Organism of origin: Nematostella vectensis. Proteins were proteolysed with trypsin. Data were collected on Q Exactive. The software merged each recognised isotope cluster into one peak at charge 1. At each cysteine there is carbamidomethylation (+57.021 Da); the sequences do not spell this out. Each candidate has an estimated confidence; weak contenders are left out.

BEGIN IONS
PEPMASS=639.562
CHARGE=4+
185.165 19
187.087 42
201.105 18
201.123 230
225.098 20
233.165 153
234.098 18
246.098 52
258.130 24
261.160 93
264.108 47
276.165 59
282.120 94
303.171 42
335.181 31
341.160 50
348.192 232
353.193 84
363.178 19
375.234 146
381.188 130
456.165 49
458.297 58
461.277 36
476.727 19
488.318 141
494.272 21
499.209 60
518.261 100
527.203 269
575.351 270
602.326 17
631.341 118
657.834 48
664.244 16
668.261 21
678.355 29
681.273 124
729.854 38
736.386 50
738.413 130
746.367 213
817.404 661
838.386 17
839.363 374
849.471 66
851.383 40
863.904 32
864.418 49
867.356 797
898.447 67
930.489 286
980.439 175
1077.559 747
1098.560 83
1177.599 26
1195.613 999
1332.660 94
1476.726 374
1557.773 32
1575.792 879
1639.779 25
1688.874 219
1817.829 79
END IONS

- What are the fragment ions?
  {"276.165": "y2", "375.234": "y3", "488.318": "y4", "575.351": "y5", "738.413": "y6", "898.447": "y7", "1098.560": "y9", "1195.613": "y10", "1332.660": "y11", "1476.726": "y13", "1575.792": "y14", "1688.874": "y15", "456.165": "b4", "527.203": "b5", "264.108": "b5^2+", "681.273": "b7", "867.356": "b8", "980.439": "b9", "1817.829": "b17", "1177.599": "y10-H2O", "657.834": "y11-H2O^2+", "729.854": "y13-H2O^2+", "1557.773": "y14-H2O", "1639.779": "b16-H2O", "499.209": "a5", "839.363": "a8", "201.123": "SL internal", "225.098": "SH internal", "282.120": "GSH internal", "341.160": "PGW internal", "363.178": "HAPG internal", "381.188": "VGSH internal"}

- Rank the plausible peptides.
  CGTHAPGWIVGSHPSLCYSLVTR
Confidence in the match: 0.99
Could also be: n/a

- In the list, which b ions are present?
  b4, b5, b7, b8, b9 and b17.

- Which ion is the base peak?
  The peak at m/z 1195.613 comes from y10, that is, the last 10 residues (PSLCYSLVTR), charge 1+.

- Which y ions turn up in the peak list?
  y2, y3, y4, y5, y6, y7, y9, y10, y11, y13, y14 and y15.

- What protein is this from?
  UMOD/GP2/OIT3-like D8C domain-containing protein (NEMVEDRAFT_v1g8006, A7T5R6), residues 11 to 33.